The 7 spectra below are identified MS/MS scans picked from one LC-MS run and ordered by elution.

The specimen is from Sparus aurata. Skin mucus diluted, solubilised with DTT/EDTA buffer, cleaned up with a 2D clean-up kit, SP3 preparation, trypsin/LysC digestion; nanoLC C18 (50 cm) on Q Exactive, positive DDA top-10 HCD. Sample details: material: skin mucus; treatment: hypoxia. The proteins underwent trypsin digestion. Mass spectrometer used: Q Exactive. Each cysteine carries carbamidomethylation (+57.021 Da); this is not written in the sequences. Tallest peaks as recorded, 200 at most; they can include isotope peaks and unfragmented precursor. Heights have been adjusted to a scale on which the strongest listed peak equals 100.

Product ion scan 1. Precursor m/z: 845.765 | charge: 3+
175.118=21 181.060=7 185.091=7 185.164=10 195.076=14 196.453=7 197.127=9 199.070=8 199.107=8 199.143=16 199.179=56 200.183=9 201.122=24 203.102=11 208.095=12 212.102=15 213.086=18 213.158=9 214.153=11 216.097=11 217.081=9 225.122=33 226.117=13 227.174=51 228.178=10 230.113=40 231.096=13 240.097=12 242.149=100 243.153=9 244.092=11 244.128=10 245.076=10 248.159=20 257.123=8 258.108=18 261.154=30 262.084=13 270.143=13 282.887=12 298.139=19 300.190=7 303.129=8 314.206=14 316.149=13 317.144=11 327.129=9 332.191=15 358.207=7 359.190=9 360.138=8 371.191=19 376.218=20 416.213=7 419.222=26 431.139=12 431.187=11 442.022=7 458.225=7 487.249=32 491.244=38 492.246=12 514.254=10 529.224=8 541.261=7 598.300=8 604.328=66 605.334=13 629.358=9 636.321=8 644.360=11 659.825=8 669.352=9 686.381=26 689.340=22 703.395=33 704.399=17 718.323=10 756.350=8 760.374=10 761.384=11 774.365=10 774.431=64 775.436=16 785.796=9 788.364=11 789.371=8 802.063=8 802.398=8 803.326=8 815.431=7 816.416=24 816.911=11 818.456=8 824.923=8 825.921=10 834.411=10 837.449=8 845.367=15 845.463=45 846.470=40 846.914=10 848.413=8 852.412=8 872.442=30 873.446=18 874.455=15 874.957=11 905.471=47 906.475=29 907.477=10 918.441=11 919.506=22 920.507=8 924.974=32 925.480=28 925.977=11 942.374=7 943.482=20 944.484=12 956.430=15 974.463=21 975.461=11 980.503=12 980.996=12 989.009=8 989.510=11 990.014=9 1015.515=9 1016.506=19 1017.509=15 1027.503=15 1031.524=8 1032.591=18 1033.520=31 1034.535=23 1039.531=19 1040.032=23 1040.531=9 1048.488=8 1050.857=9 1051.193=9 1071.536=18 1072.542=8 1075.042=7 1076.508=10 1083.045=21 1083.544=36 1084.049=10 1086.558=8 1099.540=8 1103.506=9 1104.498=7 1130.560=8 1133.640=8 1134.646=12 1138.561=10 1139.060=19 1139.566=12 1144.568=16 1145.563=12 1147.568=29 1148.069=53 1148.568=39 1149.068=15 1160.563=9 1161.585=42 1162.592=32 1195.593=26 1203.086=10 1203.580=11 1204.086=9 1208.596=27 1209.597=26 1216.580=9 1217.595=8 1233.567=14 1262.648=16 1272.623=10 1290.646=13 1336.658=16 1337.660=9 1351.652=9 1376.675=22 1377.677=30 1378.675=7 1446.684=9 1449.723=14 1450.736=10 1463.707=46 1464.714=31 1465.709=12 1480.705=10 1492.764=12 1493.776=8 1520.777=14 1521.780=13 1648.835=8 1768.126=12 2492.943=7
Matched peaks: 261.154 = y2, 332.191 = y3, 419.222 = y4, 629.358 = y6, 686.381 = y7, 872.442 = y9, 943.482 = y10, 1071.536 = y11, 1208.596 = y12, 1336.658 = y13, 1520.777 = y15, 1648.835 = y16, 824.923 = y16++, 924.974 = y18++, 989.009 = y19++, 1039.531 = y20++, 1083.045 = y21++, 1147.568 = y22++, 242.149 = b2, 371.191 = b3, 458.225 = b4, 244.128 = y2-NH3, 669.352 = y7-NH3, 659.825 = y13-H2O++, 1138.561 = y22-H2O++, 1139.060 = y22-NH3++, 1203.086 = y23-NH3++, 225.122 = b2-NH3, 541.261 = b5-H2O, 852.412 = b16-NH3++, 214.153 = a2, 240.097 = internal-AGE-H2O, 244.092 = internal-GEG, 257.123 = internal-QAG, 258.108 = internal-AGE, 317.144 = internal-STQ, 243.153 = b2 13C, 873.446 = y9 13C, 874.455 = y9 13C2, 925.480 = y18++ 13C, 925.977 = y18++ 13C2, 944.484 = y10 13C, 989.510 = y19++ 13C, 990.014 = y19++ 13C2, 1040.032 = y20++ 13C, 1040.531 = y20++ 13C2, 1072.542 = y11 13C, 1083.544 = y21++ 13C, 1084.049 = y21++ 13C2, 1139.566 = y22-NH3++ 13C, 1148.069 = y22++ 13C, 1148.568 = y22++ 13C2, 1149.068 = y22++ 13C3, 1203.580 = y23-NH3++ 13C, 1204.086 = y23-NH3++ 13C2, 1209.597 = y12 13C, 1337.660 = y13 13C, 1521.780 = y15 13C
First choice: LQESTQTVQALQHQAGEGPLSANK [99%]

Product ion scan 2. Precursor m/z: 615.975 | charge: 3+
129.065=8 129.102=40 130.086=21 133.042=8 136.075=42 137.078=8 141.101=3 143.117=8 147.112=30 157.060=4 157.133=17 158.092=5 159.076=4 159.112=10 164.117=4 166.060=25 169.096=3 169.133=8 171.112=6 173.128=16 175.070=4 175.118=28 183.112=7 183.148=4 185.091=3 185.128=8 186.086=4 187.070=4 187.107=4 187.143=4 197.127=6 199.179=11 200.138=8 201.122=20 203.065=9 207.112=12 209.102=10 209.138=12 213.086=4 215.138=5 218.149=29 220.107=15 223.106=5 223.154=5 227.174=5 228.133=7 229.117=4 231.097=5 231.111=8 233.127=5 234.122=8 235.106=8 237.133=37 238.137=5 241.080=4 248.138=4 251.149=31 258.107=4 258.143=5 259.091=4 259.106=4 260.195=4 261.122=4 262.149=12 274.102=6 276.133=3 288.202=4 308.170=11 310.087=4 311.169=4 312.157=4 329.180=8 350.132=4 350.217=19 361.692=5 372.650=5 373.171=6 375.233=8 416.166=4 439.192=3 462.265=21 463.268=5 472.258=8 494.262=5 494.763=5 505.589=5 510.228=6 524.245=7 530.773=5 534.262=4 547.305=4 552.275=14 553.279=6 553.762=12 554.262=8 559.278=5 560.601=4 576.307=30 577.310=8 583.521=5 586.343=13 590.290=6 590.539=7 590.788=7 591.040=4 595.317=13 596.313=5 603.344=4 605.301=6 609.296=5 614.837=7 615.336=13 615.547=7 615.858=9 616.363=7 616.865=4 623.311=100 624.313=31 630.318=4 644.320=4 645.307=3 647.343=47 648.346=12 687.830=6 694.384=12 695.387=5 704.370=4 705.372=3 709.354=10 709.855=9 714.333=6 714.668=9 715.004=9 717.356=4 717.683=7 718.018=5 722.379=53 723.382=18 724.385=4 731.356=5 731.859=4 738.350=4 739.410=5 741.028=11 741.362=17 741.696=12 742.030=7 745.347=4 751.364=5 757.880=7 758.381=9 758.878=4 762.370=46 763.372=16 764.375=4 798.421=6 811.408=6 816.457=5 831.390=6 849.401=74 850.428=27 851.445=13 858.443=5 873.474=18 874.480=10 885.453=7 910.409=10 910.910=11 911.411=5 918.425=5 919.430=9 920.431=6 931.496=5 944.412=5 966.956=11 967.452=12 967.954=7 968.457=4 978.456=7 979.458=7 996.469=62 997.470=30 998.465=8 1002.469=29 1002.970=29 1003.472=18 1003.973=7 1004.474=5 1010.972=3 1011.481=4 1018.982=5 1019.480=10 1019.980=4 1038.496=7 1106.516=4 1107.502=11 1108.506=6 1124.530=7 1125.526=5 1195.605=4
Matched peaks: 175.118 = y1, 262.149 = y2, 375.233 = y3, 462.265 = y4, 576.307 = y5, 647.343 = y6, 762.370 = y7, 849.401 = y8, 996.469 = y9, 1124.530 = y10, 251.149 = b2, 350.217 = b3, 552.275 = b5, 623.311 = b6, 312.157 = b6++, 722.379 = b7, 361.692 = b7++, 158.092 = y1-NH3, 559.278 = y5-NH3, 630.318 = y6-NH3, 745.347 = y7-NH3, 831.390 = y8-H2O, 978.456 = y9-H2O, 1106.516 = y10-H2O, 1107.502 = y10-NH3, 553.762 = y10-H2O++, 534.262 = b5-H2O, 605.301 = b6-H2O, 704.370 = b7-H2O, 223.154 = a2, 595.317 = a6, 694.384 = a7, 143.117 = internal-AV-CO, 159.076 = internal-DA-CO, 159.112 = internal-VS-CO, 169.096 = internal-VS-H2O, 171.112 = internal-AV, 173.128 = internal-SI-CO, 175.070 = internal-SD-CO, 183.112 = internal-SI-H2O, 186.086 = internal-AN, 187.070 = internal-DA, 187.107 = internal-VS, 200.138 = internal-VQ-CO, 201.122 = internal-SI, 203.065 = internal-SD, 207.112 = internal-FS-CO, 209.138 = internal-HV-CO, 228.133 = internal-VQ, 235.106 = internal-FS, 237.133 = internal-HV, 248.138 = internal-QF-CO, 274.102 = internal-SDA, 276.133 = internal-QF, 350.132 = internal-FSD, 373.171 = internal-VSDA, 439.192 = internal-HVSD, 238.137 = internal-HV 13C, 463.268 = y4 13C, 553.279 = b5 13C, 554.262 = y10-H2O++ 13C, 577.310 = y5 13C, 624.313 = b6 13C, 648.346 = y6 13C, 695.387 = a7 13C, 723.382 = b7 13C, 724.385 = b7 13C2, 763.372 = y7 13C, 764.375 = y7 13C2, 979.458 = y9-H2O 13C, 997.470 = y9 13C, 1108.506 = y10-NH3 13C, 1125.526 = y10 13C
First choice: LHVSDAVQFSDANSISR [99%]

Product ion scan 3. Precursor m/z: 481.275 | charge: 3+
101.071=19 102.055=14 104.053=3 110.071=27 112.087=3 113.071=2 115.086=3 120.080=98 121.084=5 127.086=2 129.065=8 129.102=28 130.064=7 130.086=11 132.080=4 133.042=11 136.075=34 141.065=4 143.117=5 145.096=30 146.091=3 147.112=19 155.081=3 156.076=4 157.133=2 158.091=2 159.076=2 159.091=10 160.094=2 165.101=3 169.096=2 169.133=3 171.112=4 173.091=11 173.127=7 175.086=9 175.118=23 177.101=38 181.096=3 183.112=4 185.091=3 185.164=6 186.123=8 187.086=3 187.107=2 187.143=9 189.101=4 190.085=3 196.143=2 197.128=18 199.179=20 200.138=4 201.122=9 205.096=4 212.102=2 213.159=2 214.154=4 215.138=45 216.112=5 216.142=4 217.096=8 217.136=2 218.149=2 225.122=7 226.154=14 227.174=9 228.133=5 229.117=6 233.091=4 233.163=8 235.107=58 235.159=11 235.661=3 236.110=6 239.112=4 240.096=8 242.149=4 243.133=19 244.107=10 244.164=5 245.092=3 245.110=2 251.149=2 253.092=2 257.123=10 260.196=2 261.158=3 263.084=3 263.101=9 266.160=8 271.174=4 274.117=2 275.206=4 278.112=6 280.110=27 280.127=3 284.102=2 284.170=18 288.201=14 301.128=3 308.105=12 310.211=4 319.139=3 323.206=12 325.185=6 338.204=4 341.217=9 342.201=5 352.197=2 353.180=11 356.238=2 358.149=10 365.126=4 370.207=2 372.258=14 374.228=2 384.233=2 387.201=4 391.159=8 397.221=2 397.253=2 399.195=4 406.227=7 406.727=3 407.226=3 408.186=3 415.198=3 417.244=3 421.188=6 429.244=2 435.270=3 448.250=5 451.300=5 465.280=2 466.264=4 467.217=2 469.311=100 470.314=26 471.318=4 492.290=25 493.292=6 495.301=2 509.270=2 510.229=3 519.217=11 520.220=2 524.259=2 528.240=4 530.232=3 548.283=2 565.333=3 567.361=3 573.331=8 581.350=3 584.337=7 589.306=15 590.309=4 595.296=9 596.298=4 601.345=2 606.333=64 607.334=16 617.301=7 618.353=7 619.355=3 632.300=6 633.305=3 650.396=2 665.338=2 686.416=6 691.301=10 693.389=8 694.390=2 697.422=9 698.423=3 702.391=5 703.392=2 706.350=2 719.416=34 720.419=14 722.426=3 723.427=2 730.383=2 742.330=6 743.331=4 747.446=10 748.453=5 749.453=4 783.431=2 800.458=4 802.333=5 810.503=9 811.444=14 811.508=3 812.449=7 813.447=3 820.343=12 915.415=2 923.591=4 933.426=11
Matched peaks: 147.112 = y1, 275.206 = y2, 372.258 = y3, 469.311 = y4, 235.159 = y4++, 584.337 = y5, 697.422 = y6, 810.503 = y7, 923.591 = y8, 263.101 = b2, 391.159 = b3, 519.217 = b4, 632.300 = b5, 129.102 = y1-H2O, 130.086 = y1-NH3, 451.300 = y4-H2O, 581.350 = y10-H2O++, 245.092 = b2-H2O, 235.107 = a2, 323.206 = internal-PPK, 342.201 = internal-LLD, 370.207 = internal-QQI, 101.071 = imm Q, 120.080 = imm F, 121.084 = imm F 13C, 235.661 = y4++ 13C, 236.110 = a2 13C, 470.314 = y4 13C, 471.318 = y4 13C2, 520.220 = b4 13C, 633.305 = b5 13C, 698.423 = y6 13C, 811.508 = y7 13C
First choice: DFQQILLDPPKK [99%]
Probable co-eluting peptide: GFCFLEYEDHK/3 at m/z 482.21, with 205.096 = b2, 284.170 = y2, 365.126 = b3, 399.195 = y3, 528.240 = y4, 691.301 = y5, 820.343 = y6, 933.426 = y7

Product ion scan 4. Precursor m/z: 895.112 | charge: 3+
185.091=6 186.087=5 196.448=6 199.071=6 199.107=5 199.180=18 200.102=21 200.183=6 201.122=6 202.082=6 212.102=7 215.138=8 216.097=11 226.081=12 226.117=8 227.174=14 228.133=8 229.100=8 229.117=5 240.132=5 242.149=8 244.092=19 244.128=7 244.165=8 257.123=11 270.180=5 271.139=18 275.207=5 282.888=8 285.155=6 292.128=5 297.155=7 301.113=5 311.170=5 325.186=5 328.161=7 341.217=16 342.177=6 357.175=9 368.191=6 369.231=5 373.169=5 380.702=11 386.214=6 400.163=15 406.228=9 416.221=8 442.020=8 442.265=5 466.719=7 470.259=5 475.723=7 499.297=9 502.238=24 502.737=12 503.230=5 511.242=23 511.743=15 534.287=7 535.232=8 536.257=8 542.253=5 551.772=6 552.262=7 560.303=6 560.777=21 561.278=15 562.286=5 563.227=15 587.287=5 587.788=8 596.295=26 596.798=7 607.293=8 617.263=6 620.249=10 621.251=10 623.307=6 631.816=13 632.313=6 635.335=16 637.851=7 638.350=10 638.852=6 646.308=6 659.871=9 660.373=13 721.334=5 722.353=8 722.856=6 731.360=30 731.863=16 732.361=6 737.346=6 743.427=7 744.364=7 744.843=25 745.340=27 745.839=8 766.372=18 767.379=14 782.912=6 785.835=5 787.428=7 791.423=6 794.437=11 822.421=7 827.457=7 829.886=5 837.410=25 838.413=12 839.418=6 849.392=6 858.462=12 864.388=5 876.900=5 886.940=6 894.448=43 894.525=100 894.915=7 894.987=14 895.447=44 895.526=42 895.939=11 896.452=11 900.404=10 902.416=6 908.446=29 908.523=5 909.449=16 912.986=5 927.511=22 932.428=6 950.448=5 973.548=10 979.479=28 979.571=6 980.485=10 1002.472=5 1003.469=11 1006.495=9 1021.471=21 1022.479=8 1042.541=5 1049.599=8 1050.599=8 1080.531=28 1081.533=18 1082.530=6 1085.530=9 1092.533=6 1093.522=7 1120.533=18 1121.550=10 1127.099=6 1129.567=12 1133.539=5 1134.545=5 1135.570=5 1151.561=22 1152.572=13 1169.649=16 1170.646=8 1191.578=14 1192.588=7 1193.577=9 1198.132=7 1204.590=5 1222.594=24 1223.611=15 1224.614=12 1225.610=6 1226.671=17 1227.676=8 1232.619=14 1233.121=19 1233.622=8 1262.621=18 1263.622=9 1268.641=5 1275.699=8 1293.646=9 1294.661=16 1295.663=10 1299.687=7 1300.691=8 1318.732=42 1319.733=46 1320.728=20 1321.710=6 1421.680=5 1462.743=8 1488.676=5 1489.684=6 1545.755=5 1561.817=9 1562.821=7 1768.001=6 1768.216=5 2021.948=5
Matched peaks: 406.228 = y4, 534.287 = y5, 635.335 = y6, 766.372 = y7, 837.410 = y8, 908.446 = y9, 979.479 = y10, 1080.531 = y11, 1151.561 = y12, 1222.594 = y13, 1293.646 = y14, 271.139 = b3, 536.257 = b5, 607.293 = b6, 721.334 = b7, 849.392 = b8, 950.448 = b9, 475.723 = b9++, 1021.471 = b10, 511.242 = b10++, 1120.533 = b11, 560.777 = b11++, 1191.578 = b12, 596.295 = b12++, 1262.621 = b13, 631.816 = b13++, 731.360 = b15++, 201.122 = y2-NH3, 1134.545 = y12-NH3, 1204.590 = y13-H2O, 1545.755 = y17-H2O, 1129.567 = y24-H2O++, 932.428 = b9-H2O, 466.719 = b9-H2O++, 1003.469 = b10-H2O, 502.238 = b10-H2O++, 551.772 = b11-H2O++, 552.262 = b11-NH3++, 587.287 = b12-H2O++, 587.788 = b12-NH3++, 623.307 = b13-NH3++, 722.353 = b15-H2O++, 186.087 = internal-AN, 200.102 = internal-AQ, 216.097 = internal-QS, 226.117 = internal-AAT-H2O, 242.149 = internal-AVA, 244.128 = internal-AAT, 342.177 = internal-AAQA, 502.737 = b10-H2O++ 13C, 511.743 = b10++ 13C, 561.278 = b11++ 13C, 596.798 = b12++ 13C, 632.313 = b13++ 13C, 722.856 = b15-H2O++ 13C, 731.863 = b15++ 13C, 732.361 = b15++ 13C2, 767.379 = y7 13C, 838.413 = y8 13C, 839.418 = y8 13C2, 909.449 = y9 13C, 980.485 = y10 13C, 1022.479 = b10 13C, 1081.533 = y11 13C, 1082.530 = y11 13C2, 1152.572 = y12 13C, 1192.588 = b12 13C, 1263.622 = b13 13C
First choice: AAQHQANQTAVAAQAAATAAAMTQSTAK [99%]

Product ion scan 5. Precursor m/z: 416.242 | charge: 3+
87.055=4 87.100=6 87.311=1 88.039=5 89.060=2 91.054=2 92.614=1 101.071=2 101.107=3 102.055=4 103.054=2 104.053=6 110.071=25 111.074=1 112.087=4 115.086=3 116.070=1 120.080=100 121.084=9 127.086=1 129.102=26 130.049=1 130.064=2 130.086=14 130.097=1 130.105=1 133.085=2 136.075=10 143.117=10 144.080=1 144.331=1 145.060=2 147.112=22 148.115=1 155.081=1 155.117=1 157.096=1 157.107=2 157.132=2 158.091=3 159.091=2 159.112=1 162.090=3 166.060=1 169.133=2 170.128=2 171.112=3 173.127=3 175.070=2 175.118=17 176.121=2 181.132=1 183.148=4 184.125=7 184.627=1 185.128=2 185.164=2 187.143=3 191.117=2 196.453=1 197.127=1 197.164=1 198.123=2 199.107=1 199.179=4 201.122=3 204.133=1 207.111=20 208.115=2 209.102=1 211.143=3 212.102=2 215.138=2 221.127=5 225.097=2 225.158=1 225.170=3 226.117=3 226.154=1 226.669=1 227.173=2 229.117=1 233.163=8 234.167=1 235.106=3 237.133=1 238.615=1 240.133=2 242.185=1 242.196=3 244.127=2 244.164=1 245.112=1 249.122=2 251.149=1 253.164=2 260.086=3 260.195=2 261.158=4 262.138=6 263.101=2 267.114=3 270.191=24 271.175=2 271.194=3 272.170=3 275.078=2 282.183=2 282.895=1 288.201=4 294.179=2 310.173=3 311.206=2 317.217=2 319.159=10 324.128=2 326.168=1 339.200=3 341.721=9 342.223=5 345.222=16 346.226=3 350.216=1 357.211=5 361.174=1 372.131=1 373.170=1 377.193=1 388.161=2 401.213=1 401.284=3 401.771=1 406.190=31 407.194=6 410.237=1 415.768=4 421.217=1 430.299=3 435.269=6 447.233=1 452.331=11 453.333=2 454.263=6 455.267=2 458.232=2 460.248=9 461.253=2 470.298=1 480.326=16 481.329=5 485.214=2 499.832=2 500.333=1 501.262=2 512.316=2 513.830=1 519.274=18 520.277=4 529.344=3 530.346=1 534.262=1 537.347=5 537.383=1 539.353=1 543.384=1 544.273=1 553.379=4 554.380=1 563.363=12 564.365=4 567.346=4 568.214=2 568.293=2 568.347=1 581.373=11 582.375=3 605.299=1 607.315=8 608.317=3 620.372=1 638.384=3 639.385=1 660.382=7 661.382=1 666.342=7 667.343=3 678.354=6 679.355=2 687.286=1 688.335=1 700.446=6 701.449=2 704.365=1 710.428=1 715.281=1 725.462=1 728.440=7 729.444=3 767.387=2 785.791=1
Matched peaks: 147.112 = y1, 262.138 = y2, 319.159 = y3, 406.190 = y4, 519.274 = y5, 666.342 = y6, 767.387 = y7, 270.191 = b2, 184.125 = b3++, 480.326 = b4, 581.373 = b5, 728.440 = b6, 129.102 = y1-H2O, 130.086 = y1-NH3, 244.127 = y2-H2O, 245.112 = y2-NH3, 501.262 = y5-H2O, 253.164 = b2-NH3, 127.086 = b2-NH3++, 350.216 = b3-NH3, 175.118 = b3-H2O++, 563.363 = b5-H2O, 282.183 = b5-H2O++, 710.428 = b6-H2O, 242.196 = a2, 452.331 = a4, 553.379 = a5, 700.446 = a6, 410.237 = precursor-H2O+++, 145.060 = internal-SG, 173.127 = internal-LS-CO, 183.148 = internal-LP-CO, 187.143 = internal-LT-CO, 197.127 = internal-LT-H2O, 201.122 = internal-LS, 211.143 = internal-LP, 215.138 = internal-LT, 221.127 = internal-TF-CO, 233.163 = internal-FL-CO, 249.122 = internal-TF, 260.086 = internal-SGD, 261.158 = internal-FL, 373.170 = internal-LSGD, 88.039 = imm D, 101.107 = imm K, 112.087 = imm R-NH3, 120.080 = imm F, 121.084 = imm F 13C, 148.115 = y1 13C, 184.627 = b3++ 13C, 234.167 = internal-FL-CO 13C, 271.194 = b2 13C, 407.194 = y4 13C, 453.333 = a4 13C, 481.329 = b4 13C, 520.277 = y5 13C, 554.380 = a5 13C, 564.365 = b5-H2O 13C, 582.375 = b5 13C, 667.343 = y6 13C, 701.449 = a6 13C, 729.444 = b6 13C
First choice: RLPLTFLSGDK [99%]

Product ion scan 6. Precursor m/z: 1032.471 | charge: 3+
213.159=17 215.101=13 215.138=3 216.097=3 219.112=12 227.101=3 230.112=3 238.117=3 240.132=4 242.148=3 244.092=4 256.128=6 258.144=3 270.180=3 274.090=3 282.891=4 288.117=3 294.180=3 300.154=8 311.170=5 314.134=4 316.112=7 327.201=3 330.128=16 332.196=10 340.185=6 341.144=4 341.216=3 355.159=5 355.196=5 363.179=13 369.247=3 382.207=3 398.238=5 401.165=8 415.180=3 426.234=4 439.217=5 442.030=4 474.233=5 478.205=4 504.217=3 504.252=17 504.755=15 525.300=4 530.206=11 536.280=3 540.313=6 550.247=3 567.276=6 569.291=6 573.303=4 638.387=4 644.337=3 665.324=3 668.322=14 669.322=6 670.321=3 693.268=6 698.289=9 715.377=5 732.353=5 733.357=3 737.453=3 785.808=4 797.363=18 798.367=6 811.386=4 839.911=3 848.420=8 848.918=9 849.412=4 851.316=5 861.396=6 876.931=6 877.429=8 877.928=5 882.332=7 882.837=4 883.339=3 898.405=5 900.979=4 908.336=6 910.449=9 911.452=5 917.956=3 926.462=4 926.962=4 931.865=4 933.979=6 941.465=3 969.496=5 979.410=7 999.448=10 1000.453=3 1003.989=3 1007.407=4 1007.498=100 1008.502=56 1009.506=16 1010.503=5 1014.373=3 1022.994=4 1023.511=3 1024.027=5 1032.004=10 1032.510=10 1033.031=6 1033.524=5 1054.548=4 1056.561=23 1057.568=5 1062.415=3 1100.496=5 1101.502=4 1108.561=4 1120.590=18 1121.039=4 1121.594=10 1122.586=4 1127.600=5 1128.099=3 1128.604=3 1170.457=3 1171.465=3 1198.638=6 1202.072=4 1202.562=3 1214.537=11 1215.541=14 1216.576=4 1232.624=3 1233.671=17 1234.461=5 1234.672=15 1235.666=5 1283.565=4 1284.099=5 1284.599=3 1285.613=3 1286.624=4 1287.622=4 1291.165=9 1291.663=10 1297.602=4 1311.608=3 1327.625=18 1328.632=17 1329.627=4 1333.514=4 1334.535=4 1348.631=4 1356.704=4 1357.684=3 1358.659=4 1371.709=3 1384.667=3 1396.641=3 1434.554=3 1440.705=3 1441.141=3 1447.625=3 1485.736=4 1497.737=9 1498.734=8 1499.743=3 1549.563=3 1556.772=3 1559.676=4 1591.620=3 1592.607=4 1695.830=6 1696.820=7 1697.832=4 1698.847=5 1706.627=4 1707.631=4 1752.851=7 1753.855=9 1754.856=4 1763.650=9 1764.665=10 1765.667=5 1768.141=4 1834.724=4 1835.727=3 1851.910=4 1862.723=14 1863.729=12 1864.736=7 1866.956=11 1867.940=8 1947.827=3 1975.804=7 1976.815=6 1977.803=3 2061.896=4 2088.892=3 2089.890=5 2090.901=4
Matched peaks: 439.217 = y3, 567.276 = y4, 668.322 = y5, 797.363 = y6, 910.449 = y7, 1007.498 = y8, 504.252 = y8++, 1120.590 = y9, 1233.671 = y10, 1202.072 = y20++, 1441.141 = y24++, 215.101 = b2, 330.128 = b3, 401.165 = b4, 530.206 = b5, 693.268 = b6, 1591.620 = b13, 1706.627 = b14, 1763.650 = b15, 882.332 = b15++, 1862.723 = b16, 931.865 = b16++, 1975.804 = b17, 2088.892 = b18, 1214.537 = b21++, 258.144 = y2-H2O, 550.247 = y4-NH3, 979.410 = b17-H2O++, 1834.724 = a16, 270.180 = internal-GVL, 316.112 = internal-DAE, 340.185 = internal-PLE, 415.180 = internal-VDAE, 569.291 = internal-PLETQ, 732.353 = internal-PLETQY, 504.755 = y8++ 13C, 669.322 = y5 13C, 670.321 = y5 13C2, 733.357 = internal-PLETQY 13C, 798.367 = y6 13C, 882.837 = b15++ 13C, 883.339 = b15++ 13C2, 911.452 = y7 13C, 1008.502 = y8 13C, 1009.506 = y8 13C2, 1010.503 = y8 13C3, 1121.594 = y9 13C, 1234.672 = y10 13C, 1235.666 = y10 13C2, 1707.631 = b14 13C, 1764.665 = b15 13C, 1765.667 = b15 13C2, 1835.727 = a16 13C, 1863.729 = b16 13C, 1864.736 = b16 13C2, 1976.815 = b17 13C, 1977.803 = b17 13C2, 2089.890 = b18 13C, 2090.901 = b18 13C2
First choice: DVDAEYYGYRDEDDGVLLPLETQYEK [99%]

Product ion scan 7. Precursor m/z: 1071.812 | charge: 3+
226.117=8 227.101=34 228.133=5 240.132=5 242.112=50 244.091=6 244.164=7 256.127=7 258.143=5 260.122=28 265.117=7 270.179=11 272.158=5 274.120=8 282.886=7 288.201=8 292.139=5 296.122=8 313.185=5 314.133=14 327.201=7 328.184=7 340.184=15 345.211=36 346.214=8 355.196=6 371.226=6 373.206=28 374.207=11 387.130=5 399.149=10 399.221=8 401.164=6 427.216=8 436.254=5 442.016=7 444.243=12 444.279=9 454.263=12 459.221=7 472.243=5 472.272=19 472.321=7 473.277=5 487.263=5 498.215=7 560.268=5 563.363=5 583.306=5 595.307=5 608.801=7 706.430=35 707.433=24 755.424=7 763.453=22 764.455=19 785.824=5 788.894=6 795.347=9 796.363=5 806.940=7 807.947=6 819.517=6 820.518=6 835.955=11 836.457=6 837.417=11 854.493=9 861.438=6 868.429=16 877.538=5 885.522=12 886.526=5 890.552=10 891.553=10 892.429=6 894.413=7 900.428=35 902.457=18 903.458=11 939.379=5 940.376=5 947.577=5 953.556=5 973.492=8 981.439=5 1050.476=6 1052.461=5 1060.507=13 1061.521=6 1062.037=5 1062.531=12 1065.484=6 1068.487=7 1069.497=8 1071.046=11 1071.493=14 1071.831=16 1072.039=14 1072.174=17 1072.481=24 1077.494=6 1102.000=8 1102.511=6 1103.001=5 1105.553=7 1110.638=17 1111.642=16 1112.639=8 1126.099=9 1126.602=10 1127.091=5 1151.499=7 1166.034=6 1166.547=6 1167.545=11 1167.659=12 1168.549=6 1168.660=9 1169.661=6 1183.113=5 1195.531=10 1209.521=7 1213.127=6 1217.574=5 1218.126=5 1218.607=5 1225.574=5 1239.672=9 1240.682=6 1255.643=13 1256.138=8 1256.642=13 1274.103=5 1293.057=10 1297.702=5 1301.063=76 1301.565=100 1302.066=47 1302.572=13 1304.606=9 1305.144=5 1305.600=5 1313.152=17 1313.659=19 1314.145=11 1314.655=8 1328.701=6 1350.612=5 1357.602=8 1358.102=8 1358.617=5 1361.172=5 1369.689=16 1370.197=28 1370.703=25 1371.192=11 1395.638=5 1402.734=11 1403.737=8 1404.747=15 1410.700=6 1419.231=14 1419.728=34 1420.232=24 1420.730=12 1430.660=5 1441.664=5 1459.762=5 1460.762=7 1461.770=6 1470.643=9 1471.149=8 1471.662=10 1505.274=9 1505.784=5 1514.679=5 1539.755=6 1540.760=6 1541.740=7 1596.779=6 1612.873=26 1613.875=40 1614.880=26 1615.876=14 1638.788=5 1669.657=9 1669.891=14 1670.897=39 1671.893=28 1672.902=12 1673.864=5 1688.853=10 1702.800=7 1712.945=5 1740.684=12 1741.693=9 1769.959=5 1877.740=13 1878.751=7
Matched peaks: 795.347 = y6, 894.413 = y7, 1151.499 = y9, 1669.657 = y13, 1740.684 = y14, 1877.740 = y15, 939.379 = y15++, 1052.461 = y17++, 1102.000 = y18++, 1301.063 = y22++, 1357.602 = y23++, 1470.643 = y25++, 256.127 = b3-H2O, 595.307 = b6-H2O, 1102.511 = y18++ 13C, 1301.565 = y22++ 13C, 1302.066 = y22++ 13C2, 1302.572 = y22++ 13C3, 1358.102 = y23++ 13C, 1471.149 = y25++ 13C, 1471.662 = y25++ 13C2, 1741.693 = y14 13C, 1878.751 = y15 13C
First choice: VSSPEIPDADVLLHADCNEQEVMCEISR [90%]